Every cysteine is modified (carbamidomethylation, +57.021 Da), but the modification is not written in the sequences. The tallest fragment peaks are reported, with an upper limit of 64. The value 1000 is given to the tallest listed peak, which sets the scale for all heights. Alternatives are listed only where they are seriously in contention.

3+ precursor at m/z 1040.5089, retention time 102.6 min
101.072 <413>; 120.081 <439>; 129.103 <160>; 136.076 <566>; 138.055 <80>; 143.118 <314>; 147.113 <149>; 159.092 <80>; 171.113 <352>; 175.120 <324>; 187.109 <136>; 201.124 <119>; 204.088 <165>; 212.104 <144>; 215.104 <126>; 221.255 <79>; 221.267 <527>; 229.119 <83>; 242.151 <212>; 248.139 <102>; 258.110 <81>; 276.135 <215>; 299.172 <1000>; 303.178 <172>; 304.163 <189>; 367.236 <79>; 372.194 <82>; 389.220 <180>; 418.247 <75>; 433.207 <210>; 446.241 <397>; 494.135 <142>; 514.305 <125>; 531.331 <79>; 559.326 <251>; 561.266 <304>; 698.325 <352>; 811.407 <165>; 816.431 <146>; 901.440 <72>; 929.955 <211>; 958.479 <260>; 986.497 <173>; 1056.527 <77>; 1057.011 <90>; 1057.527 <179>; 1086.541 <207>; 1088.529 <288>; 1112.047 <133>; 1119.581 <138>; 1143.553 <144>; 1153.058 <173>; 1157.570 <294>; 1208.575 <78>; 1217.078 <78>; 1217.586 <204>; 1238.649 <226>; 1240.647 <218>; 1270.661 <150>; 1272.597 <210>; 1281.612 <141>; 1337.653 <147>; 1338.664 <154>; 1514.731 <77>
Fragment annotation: 175.120 y1, 304.163 y2, 433.207 y3, 561.266 y4, 698.325 y5, 811.407 y6, 958.479 y7, 1086.541 y8, 1157.570 y9, 1270.661 y10, 1514.731 y12, 901.440 y15(2+), 929.955 y16(2+), 986.497 y17(2+), 1088.529 y19(2+), 1217.078 y21(2+), 1337.653 y23(2+), 171.113 b2, 299.172 b3, 446.241 b4, 559.326 b5, 816.431 b7, 1056.527 y19-CH4SO(2+), 1143.553 y20-H2O(2+), 1208.575 y21-NH3(2+), 1272.597 y22-NH3(2+), 143.118 a2, 418.247 a4, 531.331 a5, 187.109 int SV, 201.124 int VE-CO, 229.119 int VE, 242.151 int IQ, 248.139 int QF-CO, 258.110 int QE, 276.135 int QF, 389.220 int IQF, 101.072 immonium Q, 120.081 immonium F, 1217.586 y21(2+) isotope
Call: GIQFLQEQGM[+15.9949]LGTSVEDIAQFLHQEER, secure, 99%
Mods: oxidation on M10; Formula: C135H211N37O46S; Calculated monoisotopic mass: 3118.5030 Da; Organism: Homo sapiens; Neutral mass: 3118.505 Da; Stretches of unproven order: G1-I2, G9-M10, T13-V15, E16-D17

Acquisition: Species of origin: Homo sapiens. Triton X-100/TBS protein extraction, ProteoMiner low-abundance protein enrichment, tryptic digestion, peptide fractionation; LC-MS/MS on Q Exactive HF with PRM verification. Recorded for this sample: material: kidney tissue; method: LC-MS/MS, Q Exactive HF. Proteolysis was carried out with trypsin. Spectra were acquired by HCD fragmentation.